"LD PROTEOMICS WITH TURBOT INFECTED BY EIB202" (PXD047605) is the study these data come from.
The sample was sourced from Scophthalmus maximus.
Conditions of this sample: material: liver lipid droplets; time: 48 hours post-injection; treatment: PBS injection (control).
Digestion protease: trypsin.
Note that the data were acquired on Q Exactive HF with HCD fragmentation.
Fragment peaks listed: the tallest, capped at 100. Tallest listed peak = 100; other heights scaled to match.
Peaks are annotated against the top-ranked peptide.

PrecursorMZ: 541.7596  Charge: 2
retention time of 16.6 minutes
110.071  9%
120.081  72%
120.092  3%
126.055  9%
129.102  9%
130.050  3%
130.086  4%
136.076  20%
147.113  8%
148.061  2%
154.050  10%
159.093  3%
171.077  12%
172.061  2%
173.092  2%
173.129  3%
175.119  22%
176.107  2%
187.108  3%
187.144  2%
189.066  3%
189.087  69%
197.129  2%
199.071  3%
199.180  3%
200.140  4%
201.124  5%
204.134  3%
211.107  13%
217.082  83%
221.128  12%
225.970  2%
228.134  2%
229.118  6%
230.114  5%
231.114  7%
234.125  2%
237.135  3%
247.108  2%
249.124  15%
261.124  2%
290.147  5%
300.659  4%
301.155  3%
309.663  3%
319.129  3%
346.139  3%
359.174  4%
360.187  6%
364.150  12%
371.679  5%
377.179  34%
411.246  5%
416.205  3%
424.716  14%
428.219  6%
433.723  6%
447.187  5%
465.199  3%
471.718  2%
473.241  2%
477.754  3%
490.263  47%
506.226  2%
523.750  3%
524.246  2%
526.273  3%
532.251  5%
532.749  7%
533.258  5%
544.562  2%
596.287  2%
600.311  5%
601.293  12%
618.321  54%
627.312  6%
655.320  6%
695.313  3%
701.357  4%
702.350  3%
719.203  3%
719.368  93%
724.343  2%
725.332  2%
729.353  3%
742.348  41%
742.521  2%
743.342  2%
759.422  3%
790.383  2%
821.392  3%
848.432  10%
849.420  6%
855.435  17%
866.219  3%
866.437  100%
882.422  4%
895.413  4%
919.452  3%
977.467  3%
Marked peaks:
  120.081 imm. F
  173.129 internal-LS-CO
  175.119 y1
  189.087 a2
  199.071 b2-H2O
  201.124 internal-LS
  217.082 b2
  221.128 internal-FT-CO
  230.114 internal-TQ
  231.114 internal-FT-H2O
  249.124 internal-FT
  290.147 y2
  300.659 y5-H2O++
  301.155 y5-NH3++
  309.663 y5++
  346.139 b3-H2O
  360.187 y6++
  364.150 b3
  377.179 y3
  424.716 y7-H2O++
  433.723 y7++
  447.187 b4-H2O
  465.199 b4
  473.241 y4-NH3
  490.263 y4
  506.226 internal-EFTQ
  532.749 p-H2O++
  600.311 y5-H2O
  601.293 y5-NH3
  618.321 y5
  701.357 y6-H2O
  702.350 y6-NH3
  719.368 y6
  848.432 y7-H2O
  849.420 y7-NH3
  866.437 y7
  977.467 y8-H2O
ID: SEFTQLSDR (firm, 99%)
Mods: none
Formula: C45H71N13O18
Theoretical neutral mass: 1081.5040 Da
Mass error: +0.6 ppm
Matched intensity: 70%
Bonds covered: 7 of 8
Neutral mass: 1081.505 Da